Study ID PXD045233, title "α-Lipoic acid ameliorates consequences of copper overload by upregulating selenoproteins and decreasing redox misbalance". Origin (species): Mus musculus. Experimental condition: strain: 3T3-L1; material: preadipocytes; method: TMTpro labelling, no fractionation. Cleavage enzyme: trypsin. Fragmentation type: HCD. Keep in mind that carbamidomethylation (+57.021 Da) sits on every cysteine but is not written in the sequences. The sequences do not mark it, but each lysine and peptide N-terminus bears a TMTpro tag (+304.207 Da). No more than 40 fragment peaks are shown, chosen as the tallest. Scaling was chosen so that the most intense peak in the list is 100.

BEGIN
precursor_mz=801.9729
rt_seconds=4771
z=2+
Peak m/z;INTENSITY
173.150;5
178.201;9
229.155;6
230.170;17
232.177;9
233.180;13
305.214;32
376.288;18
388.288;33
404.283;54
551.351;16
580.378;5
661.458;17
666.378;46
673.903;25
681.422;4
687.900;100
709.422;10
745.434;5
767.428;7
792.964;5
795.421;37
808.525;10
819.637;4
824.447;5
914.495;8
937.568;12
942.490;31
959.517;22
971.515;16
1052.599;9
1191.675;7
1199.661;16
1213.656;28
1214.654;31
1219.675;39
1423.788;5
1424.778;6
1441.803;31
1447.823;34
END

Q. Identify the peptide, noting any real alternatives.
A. VFDEFKPL
Reliability: very high

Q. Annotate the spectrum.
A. b(6)++ at 687.900, b(1) at 404.283, b(3) at 666.378, b(4) at 795.421, tag ion at 305.214, b(5) at 942.490, a(1) at 376.288, y(3) at 661.458, b(2) at 551.351, y(7) at 1199.661, y(5) at 937.568, y(4) at 808.525, int EFK at 709.422, y(6) at 1052.599, a(5) at 914.495, a(4) at 767.428, y(2) at 229.155, int FK at 580.378, p-H2O++ at 792.964, int DEFK at 824.447

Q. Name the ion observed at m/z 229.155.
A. m/z: 229.155 | Ion: y(2) | Description: the last 2 residues (PL), charge 1+